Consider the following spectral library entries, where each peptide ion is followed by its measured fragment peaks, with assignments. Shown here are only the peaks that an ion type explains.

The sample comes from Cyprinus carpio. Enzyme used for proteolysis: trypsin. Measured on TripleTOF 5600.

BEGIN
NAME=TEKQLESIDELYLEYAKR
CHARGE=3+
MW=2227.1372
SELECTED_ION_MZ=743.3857
#mass/charge	Relative intensity	Ion
136.075	15	Y immonium
213.085	29	b2-H2O
487.254	22	b4
528.307	22	y8++
537.313	83	y4
666.358	98	y5
737.372	23	precursor-H2O+++
779.434	90	y6
871.453	52	y14++
926.967	6	y15-NH3++
935.481	38	y15++
942.502	100	y7
1173.543	15	b10
1184.625	37	y9
1299.676	29	y10
1412.757	15	y11
1449.723	29	b12
1610.806	15	y13-H2O
END
Match probability: 99%

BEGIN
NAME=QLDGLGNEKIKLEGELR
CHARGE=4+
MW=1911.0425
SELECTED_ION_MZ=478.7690
#mass/charge	Relative intensity	Ion
175.118	8	y1
225.125	14	b2-NH3
288.207	32	y2
339.167	10	b3-H2O
340.155	10	b3-NH3
396.191	34	b4-H2O
397.180	8	b4-NH3
399.221	11	internal LDGL
462.599	29	y12+++
474.270	100	y4
474.521	18	precursor-NH3++++
509.270	12	b5-H2O
525.787	12	b10-H2O++
542.294	12	b15+++
543.328	15	y9++
585.303	12	y5-H2O
603.311	61	y5
684.885	5	y12-NH3++
693.389	56	y12++
716.398	64	y6
809.391	4	b8-H2O
827.433	12	y15-NH3++
844.486	48	y7
937.472	6	b9-H2O
957.568	37	y8
1085.667	6	y9
1214.713	13	y10
1367.754	13	y12-H2O
1670.910	14	y15
END
Match probability: 99%

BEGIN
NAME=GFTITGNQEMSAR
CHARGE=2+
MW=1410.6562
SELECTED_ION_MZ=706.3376
#mass/charge	Relative intensity	Ion
177.102	19	a2
205.100	19	b2
215.141	20	internal TI
288.136	27	b3-H2O
306.145	47	b3
373.209	13	internal TITG
464.232	27	y4
593.271	40	y5
721.330	27	y6
817.370	13	y7-H2O
835.361	14	y7
875.376	13	y8-NH3
892.395	66	y8
993.449	100	y9
END
Match probability: 99%

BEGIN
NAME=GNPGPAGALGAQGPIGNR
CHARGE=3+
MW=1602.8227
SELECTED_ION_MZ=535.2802
#mass/charge	Relative intensity	Ion
172.073	8	b2
175.118	14	y1
346.183	26	y3
556.316	46	y5
605.267	11	b8-NH3
613.344	100	y6
622.294	13	b8
724.367	13	y7-NH3
741.400	18	y7
792.395	14	b10
852.431	6	y9-NH3
869.459	28	y9
END
Match probability: 99%